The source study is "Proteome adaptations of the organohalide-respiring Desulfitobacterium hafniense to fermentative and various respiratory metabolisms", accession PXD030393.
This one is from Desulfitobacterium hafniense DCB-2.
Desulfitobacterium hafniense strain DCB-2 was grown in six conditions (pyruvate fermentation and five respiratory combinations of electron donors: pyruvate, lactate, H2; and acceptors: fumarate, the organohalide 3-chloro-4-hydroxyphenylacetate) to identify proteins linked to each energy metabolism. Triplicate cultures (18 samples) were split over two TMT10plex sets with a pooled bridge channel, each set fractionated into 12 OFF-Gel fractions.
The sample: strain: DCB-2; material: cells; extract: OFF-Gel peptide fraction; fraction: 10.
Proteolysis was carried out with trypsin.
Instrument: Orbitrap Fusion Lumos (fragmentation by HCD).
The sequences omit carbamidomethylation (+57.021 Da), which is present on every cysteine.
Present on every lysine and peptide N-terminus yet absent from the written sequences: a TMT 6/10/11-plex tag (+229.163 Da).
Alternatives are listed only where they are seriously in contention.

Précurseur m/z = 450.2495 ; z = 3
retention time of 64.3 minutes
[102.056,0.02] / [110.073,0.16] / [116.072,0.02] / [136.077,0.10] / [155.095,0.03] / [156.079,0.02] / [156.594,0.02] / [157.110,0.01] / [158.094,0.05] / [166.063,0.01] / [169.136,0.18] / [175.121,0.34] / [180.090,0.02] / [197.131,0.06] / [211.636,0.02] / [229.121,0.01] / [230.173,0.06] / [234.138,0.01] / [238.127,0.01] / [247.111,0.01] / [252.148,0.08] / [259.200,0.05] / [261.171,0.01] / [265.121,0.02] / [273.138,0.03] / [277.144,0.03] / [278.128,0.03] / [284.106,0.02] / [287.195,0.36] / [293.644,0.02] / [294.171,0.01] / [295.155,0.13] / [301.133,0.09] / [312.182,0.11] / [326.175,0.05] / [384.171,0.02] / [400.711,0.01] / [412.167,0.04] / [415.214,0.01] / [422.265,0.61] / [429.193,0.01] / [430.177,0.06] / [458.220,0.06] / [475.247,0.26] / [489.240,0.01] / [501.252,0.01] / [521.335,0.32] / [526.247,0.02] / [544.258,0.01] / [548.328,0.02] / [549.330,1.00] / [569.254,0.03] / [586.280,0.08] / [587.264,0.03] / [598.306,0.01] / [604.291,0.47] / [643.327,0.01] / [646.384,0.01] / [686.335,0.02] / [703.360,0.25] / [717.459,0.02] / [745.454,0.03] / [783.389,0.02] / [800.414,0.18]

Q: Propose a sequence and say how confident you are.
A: GYVPVEYHR - 0.99

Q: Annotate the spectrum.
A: 102.056 [imm. E] | 110.073 [imm. H] | 136.077 [imm. Y] | 156.594 [y2++] | 157.110 [y1-H2O] | 158.094 [y1-NH3] | 169.136 [int(VP-CO)] | 175.121 [y1] | 197.131 [int(VP)] | 229.121 [int(VE)] | 230.173 [whole tag] | 238.127 [y3++] | 259.200 [a1] | 273.138 [int(YH-CO)] | 287.195 [b1] | 293.644 [y4-H2O++] | 294.171 [y2-H2O] | 295.155 [y2-NH3] | 301.133 [int(YH)] | 312.182 [y2] | 326.175 [int(PVE)] | 400.711 [y6++] | 412.167 [int(EYH-H2O)] | 422.265 [a2] | 430.177 [int(EYH)] | 458.220 [y3-NH3] | 475.247 [y3] | 489.240 [int(PVEY)] | 521.335 [a3] | 549.330 [b3] | 586.280 [y4-H2O] | 587.264 [y4-NH3] | 604.291 [y4] | 646.384 [b4] | 686.335 [y5-NH3] | 703.360 [y5] | 717.459 [a5] | 745.454 [b5] | 783.389 [y6-NH3] | 800.414 [y6]